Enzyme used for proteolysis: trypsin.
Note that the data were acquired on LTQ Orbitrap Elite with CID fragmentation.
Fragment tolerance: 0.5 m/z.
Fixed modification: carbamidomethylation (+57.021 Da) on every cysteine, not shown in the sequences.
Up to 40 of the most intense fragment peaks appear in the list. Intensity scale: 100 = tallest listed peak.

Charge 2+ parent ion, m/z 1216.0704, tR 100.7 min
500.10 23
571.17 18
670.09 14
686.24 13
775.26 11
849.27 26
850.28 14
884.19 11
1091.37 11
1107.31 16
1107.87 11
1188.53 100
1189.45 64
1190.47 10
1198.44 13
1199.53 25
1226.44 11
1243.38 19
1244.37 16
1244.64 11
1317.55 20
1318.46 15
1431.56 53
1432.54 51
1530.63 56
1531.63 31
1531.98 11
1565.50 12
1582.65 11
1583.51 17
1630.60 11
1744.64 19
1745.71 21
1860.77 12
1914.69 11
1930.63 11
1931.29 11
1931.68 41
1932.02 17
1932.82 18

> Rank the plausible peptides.
NSIDAWDVVNEPLEYDAPDLR
Match confidence: confident, 99%
Lower-ranked matches: none close

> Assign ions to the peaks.
m/z 500.10: y(4)
m/z 571.17: y(5)
m/z 686.24: y(6)
m/z 849.27: y(7)
m/z 1091.37: y(9)
m/z 1188.53: y(10)
m/z 1317.55: y(11)
m/z 1431.56: y(12)
m/z 1530.63: y(13)
m/z 1744.64: y(15)
m/z 1243.38: b(11)
m/z 1582.65: b(14)
m/z 1745.71: b(15)
m/z 1860.77: b(16)
m/z 1931.68: b(17)
m/z 670.09: b(6)-NH3
m/z 884.19: b(8)-NH3
m/z 1226.44: b(11)-NH3
m/z 1565.50: b(14)-NH3
m/z 1914.69: b(17)-NH3
m/z 850.28: y(7) isotope
m/z 1189.45: y(10) isotope
m/z 1244.37: b(11) isotope
m/z 1318.46: y(11) isotope
m/z 1432.54: y(12) isotope
m/z 1531.63: y(13) isotope

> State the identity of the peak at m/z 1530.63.
m/z 1530.63 corresponds to y(13), i.e. the last 13 residues (VNEPLEYDAPDLR), charge 1+.

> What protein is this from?
Beta-xylanase (A4U53_03150, A0A179BSE5, Rhizobium leguminosarum), residues 145 to 165; it is shared, with other genes numbering 17.

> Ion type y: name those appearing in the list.
y4, y5, y6, y7, y9, y10, y11, y12, y13 and y15.